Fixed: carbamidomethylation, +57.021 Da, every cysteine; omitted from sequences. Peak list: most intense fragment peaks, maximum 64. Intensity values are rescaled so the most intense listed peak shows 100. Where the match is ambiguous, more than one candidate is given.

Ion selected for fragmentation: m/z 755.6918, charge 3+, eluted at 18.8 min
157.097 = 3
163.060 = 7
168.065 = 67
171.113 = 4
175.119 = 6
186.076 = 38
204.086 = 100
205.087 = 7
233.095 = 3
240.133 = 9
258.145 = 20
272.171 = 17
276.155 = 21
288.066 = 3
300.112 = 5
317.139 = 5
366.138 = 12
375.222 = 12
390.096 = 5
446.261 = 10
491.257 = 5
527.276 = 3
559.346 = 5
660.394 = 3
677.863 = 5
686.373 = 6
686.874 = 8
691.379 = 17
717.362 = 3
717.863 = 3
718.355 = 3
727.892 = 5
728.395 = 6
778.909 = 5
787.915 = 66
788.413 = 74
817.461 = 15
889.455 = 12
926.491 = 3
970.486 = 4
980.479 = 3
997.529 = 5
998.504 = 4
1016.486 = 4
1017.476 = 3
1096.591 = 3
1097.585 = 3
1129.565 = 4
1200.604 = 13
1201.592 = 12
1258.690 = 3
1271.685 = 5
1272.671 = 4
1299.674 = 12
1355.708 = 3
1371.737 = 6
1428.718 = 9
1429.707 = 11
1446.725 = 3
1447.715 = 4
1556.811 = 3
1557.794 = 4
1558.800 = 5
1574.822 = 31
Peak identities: 168.065 = HexNAc-2H2O, 171.113 = internal AV, 186.076 = HexNAc-H2O, 204.086 = HexNAc, 258.145 = y2-H2O, 276.155 = y2, 300.112 = b2-NH3, 317.139 = b2, 366.138 = HexHexNAc, 375.222 = y3, 446.261 = y4, 527.276 = b4, 559.346 = y5, 660.394 = y6, 686.373 = Y0 2+, 686.874 = Y0 2+ iso1, 787.915 = Y1 2+, 788.413 = Y1 2+ iso1, 889.455 = Y2 2+, 926.491 = b8, 970.486 = Y3 2+, 997.529 = b9, 1096.591 = b10, 1097.585 = b10 iso1, 1371.737 = Y0, 1574.822 = Y1
Peptide: CRPIN[+892.3172]ATLAVEK selected as M+1 - 90%
Mods: an N-glycan of composition HexNAc2Hex3 on N5
Molecular formula: C92H158N20O43S
Calculated monoisotopic mass: 2263.0512 Da
Share of listed intensity explained: 69%
Cleavages seen: 7 of 11
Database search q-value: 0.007
Measured neutral mass: 2264.054 Da (M+1 peak)
Stretches of unproven order: C1-R2, P3-I4, N5-A6, E11-K12

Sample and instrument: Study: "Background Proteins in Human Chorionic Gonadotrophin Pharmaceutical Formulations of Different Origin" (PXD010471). The sample was prepared from Homo sapiens. Digestion: trypsin. Mass spectrometer Q Exactive, fragmentation HCD.